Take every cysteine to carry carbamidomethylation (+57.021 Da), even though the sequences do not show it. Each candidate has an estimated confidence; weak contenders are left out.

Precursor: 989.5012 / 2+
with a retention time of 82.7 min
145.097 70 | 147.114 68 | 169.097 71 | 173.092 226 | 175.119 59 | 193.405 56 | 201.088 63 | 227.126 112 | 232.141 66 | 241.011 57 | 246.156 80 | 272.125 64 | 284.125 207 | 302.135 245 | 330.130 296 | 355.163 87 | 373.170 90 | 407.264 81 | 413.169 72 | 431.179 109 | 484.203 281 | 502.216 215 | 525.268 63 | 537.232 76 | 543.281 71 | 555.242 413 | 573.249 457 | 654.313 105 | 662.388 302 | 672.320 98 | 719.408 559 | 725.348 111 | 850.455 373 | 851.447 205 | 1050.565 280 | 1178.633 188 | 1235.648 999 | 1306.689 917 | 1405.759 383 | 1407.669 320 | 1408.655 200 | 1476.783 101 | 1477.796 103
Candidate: TAEEAAVAGQSIMGPGTFIK
Probability: 99%
PTMs: none | Calculated monoisotopic mass: 1976.9877 Da | Precursor error: +0.1 ppm | Intensity explained: 82% | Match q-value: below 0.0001 | Taxon: Paracoccus denitrificans | Order taken from the database: T1-A2, S11-I12, P15-T17, F18-I19
Interpreted peaks:
- 1235.648: y(12)
- 1306.689: y(13)
- 719.408: y(7)
- 573.249: b(6)
- 555.242: b(6)-H2O
- 1405.759: y(14)
- 850.455: y(8)
- 662.388: y(6)
- 330.130: int. AEE
- 484.203: b(5)-H2O
- 1050.565: y(10)
- 302.135: b(3)
- 173.092: b(2)
- 502.216: b(5)
- 284.125: b(3)-H2O
- 1178.633: y(11)
- 725.348: b(8)-H2O
- 431.179: b(4)
- 654.313: b(7)-H2O
- 1477.796: y(15) 13C
- 1476.783: y(15)
- 672.320: b(7)
- 407.264: y(3)
- 413.169: b(4)-H2O
- 145.097: a(2)
- 147.114: y(1)
- 272.125: int. EAA
- 201.088: int. AE

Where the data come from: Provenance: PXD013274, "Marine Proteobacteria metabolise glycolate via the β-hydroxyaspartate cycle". The sample comes from Paracoccus denitrificans PD1222. Digest: trypsin. Data acquired on Q Exactive.